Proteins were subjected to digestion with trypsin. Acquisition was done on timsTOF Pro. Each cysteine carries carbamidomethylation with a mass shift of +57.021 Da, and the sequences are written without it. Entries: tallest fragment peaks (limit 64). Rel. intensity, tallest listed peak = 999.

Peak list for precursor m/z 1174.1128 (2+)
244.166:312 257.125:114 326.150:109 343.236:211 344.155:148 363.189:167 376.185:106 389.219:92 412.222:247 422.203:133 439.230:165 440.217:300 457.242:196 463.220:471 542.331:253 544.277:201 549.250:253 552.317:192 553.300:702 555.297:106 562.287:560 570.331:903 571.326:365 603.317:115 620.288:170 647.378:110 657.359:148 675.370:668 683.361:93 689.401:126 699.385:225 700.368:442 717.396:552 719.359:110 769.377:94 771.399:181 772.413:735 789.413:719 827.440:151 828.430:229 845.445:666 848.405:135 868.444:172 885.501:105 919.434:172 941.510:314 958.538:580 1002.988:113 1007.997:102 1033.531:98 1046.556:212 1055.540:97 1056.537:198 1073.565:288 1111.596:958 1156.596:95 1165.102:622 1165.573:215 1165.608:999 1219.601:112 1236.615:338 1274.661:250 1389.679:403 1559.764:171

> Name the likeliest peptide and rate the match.
QQSLLFQIDYPEISDNIVPK
Posterior probability: 99%

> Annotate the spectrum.
244.166 (y2) | 343.236 (y3) | 772.413 (y7) | 885.501 (y8) | 1111.596 (y10) | 1274.661 (y11) | 1389.679 (y12) | 257.125 (b2) | 344.155 (b3) | 457.242 (b4) | 570.331 (b5) | 717.396 (b6) | 845.445 (b7) | 958.538 (b8) | 1073.565 (b9) | 1236.615 (b10) | 326.150 (b3-H2O) | 439.230 (b4-H2O) | 440.217 (b4-NH3) | 552.317 (b5-H2O) | 553.300 (b5-NH3) | 699.385 (b6-H2O) | 700.368 (b6-NH3) | 827.440 (b7-H2O) | 828.430 (b7-NH3) | 941.510 (b8-NH3) | 1055.540 (b9-H2O) | 1056.537 (b9-NH3) | 1219.601 (b10-NH3) | 542.331 (a5) | 689.401 (a6) | 1165.102 (parent-H2O^2) | 1165.608 (parent-NH3^2) | 389.219 (int LFQ)

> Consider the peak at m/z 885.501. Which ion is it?
m/z 885.501: y8, the last 8 residues (ISDNIVPK), charge 1+.

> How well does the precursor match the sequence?
Theoretical m/z 1174.1126; mass error +0.1 ppm.

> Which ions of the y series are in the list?
y2, y3, y7, y8, y10, y11 and y12.

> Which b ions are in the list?
b2, b3, b4, b5, b6, b7, b8, b9 and b10.